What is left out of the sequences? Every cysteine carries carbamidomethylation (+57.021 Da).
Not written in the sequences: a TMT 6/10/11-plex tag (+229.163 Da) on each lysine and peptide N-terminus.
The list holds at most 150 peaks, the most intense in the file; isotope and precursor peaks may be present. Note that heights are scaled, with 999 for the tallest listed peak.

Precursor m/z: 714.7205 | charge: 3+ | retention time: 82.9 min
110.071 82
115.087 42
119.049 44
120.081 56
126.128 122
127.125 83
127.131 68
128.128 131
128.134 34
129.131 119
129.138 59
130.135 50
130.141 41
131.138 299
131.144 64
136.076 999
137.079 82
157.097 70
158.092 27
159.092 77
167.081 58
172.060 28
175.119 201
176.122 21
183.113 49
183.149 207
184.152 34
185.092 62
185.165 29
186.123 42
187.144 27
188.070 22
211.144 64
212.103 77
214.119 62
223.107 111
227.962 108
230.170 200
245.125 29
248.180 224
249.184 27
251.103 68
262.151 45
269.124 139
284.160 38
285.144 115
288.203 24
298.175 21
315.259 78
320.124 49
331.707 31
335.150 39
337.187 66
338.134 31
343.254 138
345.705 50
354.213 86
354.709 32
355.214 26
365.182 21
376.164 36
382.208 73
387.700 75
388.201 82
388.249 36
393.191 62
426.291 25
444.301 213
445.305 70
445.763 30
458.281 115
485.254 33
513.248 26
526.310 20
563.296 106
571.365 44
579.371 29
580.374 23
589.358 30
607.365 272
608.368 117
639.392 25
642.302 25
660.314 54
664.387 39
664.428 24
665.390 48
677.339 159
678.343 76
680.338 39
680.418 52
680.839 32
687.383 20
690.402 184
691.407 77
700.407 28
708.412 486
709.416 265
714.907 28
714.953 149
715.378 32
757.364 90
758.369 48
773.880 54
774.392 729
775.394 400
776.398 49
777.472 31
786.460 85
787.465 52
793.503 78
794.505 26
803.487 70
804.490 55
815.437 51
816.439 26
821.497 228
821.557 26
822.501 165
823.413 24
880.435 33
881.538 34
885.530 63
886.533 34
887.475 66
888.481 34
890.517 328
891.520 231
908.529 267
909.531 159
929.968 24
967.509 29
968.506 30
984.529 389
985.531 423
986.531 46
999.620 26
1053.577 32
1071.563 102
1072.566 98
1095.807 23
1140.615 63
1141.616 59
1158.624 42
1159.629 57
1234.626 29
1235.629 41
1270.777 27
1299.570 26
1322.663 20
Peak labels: [(175.119, "y1 +R"), (262.151, "y2 +S"), (393.191, "y3 +M"), (563.296, "y5 +GI"), (677.339, "y6 +N"), (774.392, "y7 +P"), (387.700, "y7^2"), (887.475, "y8 +L"), (984.529, "y9 +P"), (1071.563, "y10 +S"), (1234.626, "y11 +Y"), (343.254, "b1 +L"), (444.301, "b2 +T"), (607.365, "b3 +Y"), (708.412, "b4 +T"), (821.497, "b5 +L"), (908.529, "b6 +S"), (1158.624, "b8 +YS"), (158.092, "y1-NH3"), (245.125, "y2-NH3"), (376.164, "y3-NH3"), (660.314, "y6-NH3"), (757.364, "y7-NH3"), (967.509, "y9-NH3"), (426.291, "b2-H2O"), (589.358, "b3-H2O"), (690.402, "b4-H2O"), (803.487, "b5-H2O"), (890.517, "b6-H2O"), (1053.577, "b7-H2O"), (1140.615, "b8-H2O"), (315.259, "a1"), (579.371, "a3"), (680.418, "a4"), (793.503, "a5"), (157.097, "internal SP-CO"), (167.081, "internal SP-H2O"), (183.149, "internal PL-CO"), (185.092, "internal SP"), (211.144, "internal PL"), (212.103, "internal PN"), (223.107, "internal SY-CO"), (251.103, "internal SY"), (269.124, "internal PNG"), (298.175, "internal SPL"), (320.124, "internal SYS-H2O"), (338.134, "internal SYS"), (382.208, "internal LPNG"), (513.248, "internal PNGIM"), (136.076, "imm Y"), (230.170, "intact tag"), (126.128, "tag reporter"), (127.125, "tag reporter"), (127.131, "tag reporter"), (128.128, "tag reporter"), (128.134, "tag reporter"), (129.131, "tag reporter"), (129.138, "tag reporter"), (130.135, "tag reporter"), (130.141, "tag reporter"), (131.138, "tag reporter"), (131.144, "tag reporter"), (137.079, "imm Y isotope"), (176.122, "y1 isotope"), (184.152, "internal PL-CO isotope"), (445.305, "b2 isotope"), (580.374, "a3 isotope"), (608.368, "b3 isotope"), (678.343, "y6 isotope"), (691.407, "b4-H2O isotope"), (709.416, "b4 isotope"), (758.369, "y7-NH3 isotope"), (775.394, "y7 isotope"), (776.398, "y7 2nd isotope"), (794.505, "a5 isotope"), (804.490, "b5-H2O isotope"), (822.501, "b5 isotope"), (888.481, "y8 isotope"), (891.520, "b6-H2O isotope"), (909.531, "b6 isotope"), (968.506, "y9-NH3 isotope"), (985.531, "y9 isotope"), (986.531, "y9 2nd isotope"), (1072.566, "y10 isotope"), (1141.616, "b8-H2O isotope"), (1159.629, "b8 isotope"), (1235.629, "y11 isotope")]
Call: LTYTLSYSPLPNGIMSR, 99%
Mods: only the fixed ones
Formula: C94[13C]4H157N22[15N]O28S
Explained intensity: 79%
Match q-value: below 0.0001
Species: Drosophila melanogaster
Precursor neutral mass: 2141.140 Da

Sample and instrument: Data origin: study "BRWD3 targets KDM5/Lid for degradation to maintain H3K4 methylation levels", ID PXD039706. The biological material was derived from Drosophila melanogaster. Recorded for this sample: material: embryos; time: 18-24 h after egg laying; extract: anti-HA immunoprecipitation; mixed conditions: BRWD3-HA IP and Oregon-R control IP, 3 replicates each. The digestion used trypsin. Instrument: Orbitrap Fusion, HCD.